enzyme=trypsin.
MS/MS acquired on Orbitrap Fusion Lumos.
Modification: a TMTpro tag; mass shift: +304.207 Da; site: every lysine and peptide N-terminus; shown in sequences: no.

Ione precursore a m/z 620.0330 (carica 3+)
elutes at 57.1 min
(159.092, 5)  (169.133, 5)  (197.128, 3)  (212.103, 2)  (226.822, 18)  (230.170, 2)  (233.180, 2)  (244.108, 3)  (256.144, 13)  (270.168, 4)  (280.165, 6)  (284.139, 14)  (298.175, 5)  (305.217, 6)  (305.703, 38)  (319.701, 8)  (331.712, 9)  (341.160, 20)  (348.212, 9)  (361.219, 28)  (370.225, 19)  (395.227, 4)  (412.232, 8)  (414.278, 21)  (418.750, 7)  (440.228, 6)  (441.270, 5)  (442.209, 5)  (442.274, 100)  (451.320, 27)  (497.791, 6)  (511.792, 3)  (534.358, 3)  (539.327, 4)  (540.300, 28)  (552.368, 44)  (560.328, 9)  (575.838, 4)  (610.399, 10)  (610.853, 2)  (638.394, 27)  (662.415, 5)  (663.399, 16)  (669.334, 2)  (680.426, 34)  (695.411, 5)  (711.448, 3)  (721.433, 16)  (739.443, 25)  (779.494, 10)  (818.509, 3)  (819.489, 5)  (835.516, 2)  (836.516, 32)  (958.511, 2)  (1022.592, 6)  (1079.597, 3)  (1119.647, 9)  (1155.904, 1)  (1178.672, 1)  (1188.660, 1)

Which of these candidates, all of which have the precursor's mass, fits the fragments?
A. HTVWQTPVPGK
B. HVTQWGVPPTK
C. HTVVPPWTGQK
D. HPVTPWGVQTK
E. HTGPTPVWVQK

D, HPVTPWGVQTK. b and y ions matched to peaks: 2 for A, 3 for B, 2 for C, 20 for D and 3 for E.

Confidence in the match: 99%
Labelled peaks: b1 = 442.274, y2 = 552.368, y3 = 680.426, y5 = 836.516, b4-18^2 = 361.219, b7^2 = 540.300, y1 = 451.320, b3 = 638.394, b4 = 739.443, a1 = 414.278, internal PWG = 341.160, b4^2 = 370.225, y3-17 = 663.399, b4-18 = 721.433, internal PW = 284.139, internal PW-28 = 256.144, y4 = 779.494, a3 = 610.399, y7 = 1119.647, y3-18^2 = 331.712, y7^2 = 560.328, b3^2 = 319.701, b5^2 = 418.750, internal PVT-18 = 280.165, internal PWGV = 440.228, cleaved tag = 305.217, y3-18 = 662.415, y5-17 = 819.489, internal PVT = 298.175, internal PV-28 = 169.133, internal TPWG = 442.209, imm W = 159.092, b2 = 539.327, internal PVTP = 395.227, b2^2 = 270.168, a4 = 711.448, b7 = 1079.597, internal WG = 244.108, y2-18 = 534.358, b6^2 = 511.792, internal PV = 197.128, y5-18 = 818.509, y8^2 = 610.853, internal PWGVQT = 669.334, b8 = 1178.672